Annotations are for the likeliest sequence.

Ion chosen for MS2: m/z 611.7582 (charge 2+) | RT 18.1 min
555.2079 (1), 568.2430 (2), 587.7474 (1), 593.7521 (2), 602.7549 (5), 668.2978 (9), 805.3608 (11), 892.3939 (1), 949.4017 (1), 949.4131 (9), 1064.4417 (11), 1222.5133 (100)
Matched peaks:
- precursor, 1222.51
- y10, 1064.44
- y7, 805.36
- y6, 668.30
- y9, 949.41
- precursor-H2O++, 602.75
- y11++, 568.24
- y8, 892.39
Ranking: {"SADGSHGSEGYR": "99%"}
PTMs: none; Elemental formula: C48H71N17O21; Calculated mass: 1221.5010 Da; Mass error: +0.7 ppm; Bond coverage: 6 of 11; Precursor neutral mass: 1221.502 Da

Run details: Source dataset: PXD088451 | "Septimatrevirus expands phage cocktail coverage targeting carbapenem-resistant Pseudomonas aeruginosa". Protease used: trypsin. Mass spectrometer: timsTOF HT.